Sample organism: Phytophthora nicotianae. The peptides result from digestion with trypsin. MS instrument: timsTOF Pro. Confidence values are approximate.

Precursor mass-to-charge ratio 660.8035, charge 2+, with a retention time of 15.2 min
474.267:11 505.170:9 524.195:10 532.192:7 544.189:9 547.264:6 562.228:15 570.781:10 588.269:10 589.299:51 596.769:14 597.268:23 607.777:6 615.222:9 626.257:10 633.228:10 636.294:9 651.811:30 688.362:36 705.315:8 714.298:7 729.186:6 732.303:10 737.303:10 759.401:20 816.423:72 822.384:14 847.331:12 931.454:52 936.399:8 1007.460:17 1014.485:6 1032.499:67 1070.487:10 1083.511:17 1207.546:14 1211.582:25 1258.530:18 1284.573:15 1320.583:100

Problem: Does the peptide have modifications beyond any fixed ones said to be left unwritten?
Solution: Yes, it carries carbamidomethylation on C3.

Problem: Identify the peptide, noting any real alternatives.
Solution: AGC[Carbamidomethyl]TDGAVDALDR
Match confidence: 99%

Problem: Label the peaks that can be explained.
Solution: 474.267 [y4], 505.170 [b5], 544.189 [b6-H2O], 589.299 [y5], 596.769 [y11^2+], 615.222 [b7-H2O], 633.228 [b7], 688.362 [y6], 714.298 [b8-H2O], 732.303 [b8], 759.401 [y7], 816.423 [y8], 847.331 [b9], 931.454 [y9], 1014.485 [y10-H2O], 1032.499 [y10], 1320.583 [parent]